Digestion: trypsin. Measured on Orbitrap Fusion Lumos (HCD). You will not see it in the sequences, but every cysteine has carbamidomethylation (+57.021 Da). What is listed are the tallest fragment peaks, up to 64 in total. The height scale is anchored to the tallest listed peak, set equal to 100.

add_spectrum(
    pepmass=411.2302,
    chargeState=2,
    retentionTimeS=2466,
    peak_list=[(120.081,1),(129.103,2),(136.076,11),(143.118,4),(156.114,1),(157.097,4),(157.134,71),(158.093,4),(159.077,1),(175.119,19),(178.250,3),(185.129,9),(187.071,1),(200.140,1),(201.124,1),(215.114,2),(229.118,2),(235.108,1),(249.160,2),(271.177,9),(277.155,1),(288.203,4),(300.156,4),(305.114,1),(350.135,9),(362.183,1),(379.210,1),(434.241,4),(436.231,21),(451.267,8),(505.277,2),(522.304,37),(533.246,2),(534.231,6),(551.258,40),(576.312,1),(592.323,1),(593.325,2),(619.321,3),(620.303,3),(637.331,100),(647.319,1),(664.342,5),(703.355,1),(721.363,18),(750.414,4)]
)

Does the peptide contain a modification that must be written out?
No, none to report.

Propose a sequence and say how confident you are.
1. AIDAYLR	almost certain

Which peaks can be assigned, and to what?
136.076 -> imm. Y, 157.134 -> a_2, 158.093 -> y_1-17, 159.077 -> DA-28 internal, 175.119 -> y_1, 185.129 -> b_2, 187.071 -> DA internal, 201.124 -> ID-28 internal, 229.118 -> ID internal, 235.108 -> AY internal, 249.160 -> YL-28 internal, 271.177 -> y_2-17, 277.155 -> YL internal, 288.203 -> y_2, 300.156 -> b_3, 350.135 -> DAY internal, 434.241 -> y_3-17, 451.267 -> y_3, 505.277 -> y_4-17, 522.304 -> y_4, 619.321 -> y_5-18, 620.303 -> y_5-17, 637.331 -> y_5, 750.414 -> y_6

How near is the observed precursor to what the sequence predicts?
Calc. m/z 411.2294, error +1.9 ppm.

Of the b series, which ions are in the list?
b2 and b3.

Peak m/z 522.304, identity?
Ion: y_4. m/z: 522.304. Corresponds to the last 4 residues (AYLR), charge 1+.

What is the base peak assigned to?
m/z 637.331 corresponds to y_5, i.e. the last 5 residues (DAYLR), charge 1+.